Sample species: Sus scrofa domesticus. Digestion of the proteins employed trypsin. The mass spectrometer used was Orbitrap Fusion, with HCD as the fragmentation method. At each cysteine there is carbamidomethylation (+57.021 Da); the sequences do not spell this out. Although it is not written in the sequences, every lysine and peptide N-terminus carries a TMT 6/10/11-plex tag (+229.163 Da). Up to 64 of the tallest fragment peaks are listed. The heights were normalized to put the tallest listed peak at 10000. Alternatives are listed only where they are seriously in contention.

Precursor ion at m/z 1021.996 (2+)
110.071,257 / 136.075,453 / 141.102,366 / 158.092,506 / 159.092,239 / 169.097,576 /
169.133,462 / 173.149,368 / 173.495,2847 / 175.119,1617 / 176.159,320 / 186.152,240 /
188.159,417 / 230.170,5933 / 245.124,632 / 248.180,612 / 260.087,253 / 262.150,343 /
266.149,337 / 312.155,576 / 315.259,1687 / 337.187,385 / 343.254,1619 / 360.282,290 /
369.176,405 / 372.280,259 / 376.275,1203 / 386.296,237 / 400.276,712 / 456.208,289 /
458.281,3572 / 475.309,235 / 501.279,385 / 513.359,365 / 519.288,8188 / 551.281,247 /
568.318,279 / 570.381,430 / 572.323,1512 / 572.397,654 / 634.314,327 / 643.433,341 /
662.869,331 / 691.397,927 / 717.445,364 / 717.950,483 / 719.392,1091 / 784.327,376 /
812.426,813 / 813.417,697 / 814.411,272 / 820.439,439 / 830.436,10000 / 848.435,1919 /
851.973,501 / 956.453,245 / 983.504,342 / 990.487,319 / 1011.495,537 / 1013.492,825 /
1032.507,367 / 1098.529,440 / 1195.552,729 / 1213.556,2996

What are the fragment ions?
136.075	imm(Y)
158.092	y1-NH3
175.119	y1
230.170	cleaved tag
245.124	y2-NH3
260.087	internal DGS
262.150	y2
312.155	internal DPV
315.259	a1
343.254	b1
369.176	internal PVDG
456.208	internal PVDGS
458.281	b2
501.279	y5-H2O
519.288	y5
572.323	b3
634.314	y6
691.397	a4
719.392	b4
812.426	y8-H2O
820.439	a5
830.436	y8
848.435	b5
983.504	a6
1011.495	b6
1013.492	precursor-NH3²⁺
1098.529	b7
1195.552	y11
1213.556	b8

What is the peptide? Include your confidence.
IDNFEYSDPVDGSISR, near certain, 99%

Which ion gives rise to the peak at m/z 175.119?
The peak at m/z 175.119 belongs to y1, i.e. the last residue (R), charge 1+.

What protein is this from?
Phosphoglucomutase-1 (A0A480K2R3), residues 499 to 514 (shared; other genes: 18).

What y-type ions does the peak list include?
y1, y2, y5, y6, y8 and y11.